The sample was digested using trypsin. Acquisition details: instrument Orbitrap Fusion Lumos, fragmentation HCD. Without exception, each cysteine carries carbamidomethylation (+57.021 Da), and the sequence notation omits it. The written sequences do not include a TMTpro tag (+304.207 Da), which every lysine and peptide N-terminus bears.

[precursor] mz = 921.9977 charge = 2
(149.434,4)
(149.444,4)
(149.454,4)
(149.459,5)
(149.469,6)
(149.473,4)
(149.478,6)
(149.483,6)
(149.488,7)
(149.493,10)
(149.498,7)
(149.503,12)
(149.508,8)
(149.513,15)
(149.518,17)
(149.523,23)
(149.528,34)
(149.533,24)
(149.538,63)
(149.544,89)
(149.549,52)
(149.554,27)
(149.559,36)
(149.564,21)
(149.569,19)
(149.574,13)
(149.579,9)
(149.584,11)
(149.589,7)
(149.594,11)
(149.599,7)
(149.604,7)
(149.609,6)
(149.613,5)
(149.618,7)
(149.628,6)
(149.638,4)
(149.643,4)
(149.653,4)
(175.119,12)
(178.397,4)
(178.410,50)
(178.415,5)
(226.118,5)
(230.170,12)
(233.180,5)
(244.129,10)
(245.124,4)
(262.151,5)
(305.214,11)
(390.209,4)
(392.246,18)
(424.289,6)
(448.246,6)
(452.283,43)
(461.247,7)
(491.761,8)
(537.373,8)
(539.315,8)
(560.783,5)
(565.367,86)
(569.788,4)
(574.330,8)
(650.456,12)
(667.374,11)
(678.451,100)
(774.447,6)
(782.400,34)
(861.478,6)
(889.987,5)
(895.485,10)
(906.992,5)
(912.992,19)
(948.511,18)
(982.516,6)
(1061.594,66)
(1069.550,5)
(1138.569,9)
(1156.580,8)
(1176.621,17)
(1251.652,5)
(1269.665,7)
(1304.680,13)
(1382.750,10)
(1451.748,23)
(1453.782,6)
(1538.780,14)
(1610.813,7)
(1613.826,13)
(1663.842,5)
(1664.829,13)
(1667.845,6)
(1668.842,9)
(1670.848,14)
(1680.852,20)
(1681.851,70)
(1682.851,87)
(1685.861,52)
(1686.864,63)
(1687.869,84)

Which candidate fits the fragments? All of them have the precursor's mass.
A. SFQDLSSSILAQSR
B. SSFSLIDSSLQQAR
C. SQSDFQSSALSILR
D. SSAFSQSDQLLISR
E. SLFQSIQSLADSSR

Option A, SFQDLSSSILAQSR. b and y ions matched in the spectrum: 23 for A, 3 for B, 3 for C, 4 for D and 4 for E.

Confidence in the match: near certain
Fragment annotation:
y10: 1061.594
b4: 782.400
y13: 1451.748
prec-H2O²⁺: 912.992
y9: 948.511
b1: 392.246
y11: 1176.621
y12: 1304.680
y1: 175.119
b3: 667.374
intact tag: 305.214
b5: 895.485
b10: 1382.750
b8-H2O: 1138.569
b8: 1156.580
y5: 574.330
b2: 539.315
y4: 461.247
b9: 1269.665
y8: 861.478
b11: 1453.782
y7: 774.447
b6: 982.516
y2: 262.151
b9-H2O: 1251.652
b7: 1069.550
y2-NH3: 245.124
y3: 390.209